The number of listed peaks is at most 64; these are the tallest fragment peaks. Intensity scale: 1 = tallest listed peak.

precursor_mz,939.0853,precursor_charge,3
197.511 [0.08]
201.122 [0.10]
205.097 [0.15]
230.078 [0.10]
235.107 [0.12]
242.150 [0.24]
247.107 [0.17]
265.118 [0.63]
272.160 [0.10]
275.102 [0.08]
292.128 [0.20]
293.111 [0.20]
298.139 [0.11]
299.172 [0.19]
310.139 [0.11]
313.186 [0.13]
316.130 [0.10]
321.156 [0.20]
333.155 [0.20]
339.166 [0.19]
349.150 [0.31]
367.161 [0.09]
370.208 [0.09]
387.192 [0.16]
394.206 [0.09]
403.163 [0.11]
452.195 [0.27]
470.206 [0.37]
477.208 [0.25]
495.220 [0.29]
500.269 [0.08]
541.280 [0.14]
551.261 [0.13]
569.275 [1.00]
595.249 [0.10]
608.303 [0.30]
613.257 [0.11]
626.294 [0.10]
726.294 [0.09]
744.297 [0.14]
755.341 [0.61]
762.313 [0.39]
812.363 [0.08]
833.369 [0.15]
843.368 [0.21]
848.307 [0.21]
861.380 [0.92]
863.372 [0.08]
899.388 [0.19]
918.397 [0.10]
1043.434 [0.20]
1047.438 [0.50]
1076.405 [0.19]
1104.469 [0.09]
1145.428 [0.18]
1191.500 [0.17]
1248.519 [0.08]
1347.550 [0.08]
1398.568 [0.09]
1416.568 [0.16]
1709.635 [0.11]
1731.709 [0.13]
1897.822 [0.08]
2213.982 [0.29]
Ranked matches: {"EYPGPSMVGEGSGSGSNDLDSLALQGFSG": "90%"}
Theoretical neutral mass: 2814.2290 Da
Explained intensity: 65%
Backbone bonds with an ion: 12 of 28
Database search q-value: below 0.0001
Taxon: Sordaria macrospora
Identified fragments: {"PGPSMV internal": 569.275, "b8": 861.380, "a2": 265.118, "b10": 1047.438, "b7": 762.313, "PGPSM internal": 470.206, "y4-18": 349.150, "y6": 608.303, "y5": 495.220, "y5-18": 477.208, "LQ internal": 242.150, "b8-18": 843.368, "y3-18": 292.128, "QGF internal": 333.155, "b2": 293.111, "PGPS internal": 339.166, "LQG internal": 299.172, "b12": 1191.500, "GF internal": 205.097, "b7-18": 744.297, "ALQ internal": 313.186, "FS internal": 235.107, "b6-18": 613.257, "y3": 310.139, "SLA internal": 272.160, "PSM internal": 316.130, "SL internal": 201.122, "ND internal": 230.078, "b9": 918.397, "ALQG internal": 370.208, "y4": 367.161, "b11": 1104.469, "b13": 1248.519, "y20": 1897.822, "b2-18": 275.102}

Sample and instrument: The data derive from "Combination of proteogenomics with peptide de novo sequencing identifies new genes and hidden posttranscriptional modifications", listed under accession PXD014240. This sample is of Sordaria macrospora origin. Experimental condition: strain: R19027 (wild type); genotype: wild type; genome: PRJNA391581; material: mycelium; time: 7 days; medium: BMM liquid medium; method: trypsin digestion, pH 8. The sample was digested using trypsin.